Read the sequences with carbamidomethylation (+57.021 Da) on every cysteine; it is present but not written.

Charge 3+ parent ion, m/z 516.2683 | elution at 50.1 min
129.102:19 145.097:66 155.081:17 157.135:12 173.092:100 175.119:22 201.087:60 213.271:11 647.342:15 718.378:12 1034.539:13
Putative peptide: AEEAIAMIASEKQR (90%)
Calculated mass: 1545.7821 Da | Explained intensity: 60% | Bonds covered: 4 of 13 | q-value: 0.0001 | Precursor neutral mass: 1545.783 Da | Order not fixed by the main ion series: A1-E2, E3-I8, S10-Q13
Ions assigned: 175.119 y(1), 647.342 y(5), 718.378 y(6), 201.087 b(2), 173.092 a(2)

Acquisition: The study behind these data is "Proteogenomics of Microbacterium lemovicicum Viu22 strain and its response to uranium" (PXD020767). Species sampled: Microbacterium sp. LEw-1055. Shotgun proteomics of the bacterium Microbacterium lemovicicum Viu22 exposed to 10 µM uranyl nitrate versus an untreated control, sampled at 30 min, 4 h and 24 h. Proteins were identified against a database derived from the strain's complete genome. Recorded for this sample: strain: Viu22. Cleavage enzyme: trypsin. Spectra from Q Exactive HF.